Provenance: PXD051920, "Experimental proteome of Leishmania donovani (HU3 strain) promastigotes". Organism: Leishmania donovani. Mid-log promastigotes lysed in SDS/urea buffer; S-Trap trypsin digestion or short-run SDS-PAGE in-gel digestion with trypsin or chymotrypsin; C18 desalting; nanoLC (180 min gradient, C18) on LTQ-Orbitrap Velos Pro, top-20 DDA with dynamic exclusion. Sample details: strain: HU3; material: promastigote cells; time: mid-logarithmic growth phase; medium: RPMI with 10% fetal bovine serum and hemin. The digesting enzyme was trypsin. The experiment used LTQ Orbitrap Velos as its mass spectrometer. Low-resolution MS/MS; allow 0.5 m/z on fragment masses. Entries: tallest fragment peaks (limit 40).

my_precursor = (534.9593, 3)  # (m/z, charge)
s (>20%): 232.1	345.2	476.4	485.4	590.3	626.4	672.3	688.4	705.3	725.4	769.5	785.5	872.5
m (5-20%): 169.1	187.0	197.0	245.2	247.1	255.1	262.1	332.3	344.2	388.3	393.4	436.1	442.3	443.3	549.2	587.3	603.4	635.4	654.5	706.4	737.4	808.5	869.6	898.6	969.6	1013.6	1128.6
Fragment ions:
169.1  b2-H2O
187.0  b2
232.1  y2
345.2  y3
393.4  b7++
476.4  y4
587.3  y10++
590.3  y5
672.3  b6
705.3  y6
706.4  y6 isotope
785.5  b7
898.6  b8
1013.6  b9
Putative peptide: VSDKIELLDNMLGR (prob. 99%)
Mods: none | Calculated mass: 1601.8447 Da | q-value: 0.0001 | Observed mass: 1601.856 Da | Stretches of unproven order: V1-S2, D3-K4, I5-E6, G13-R14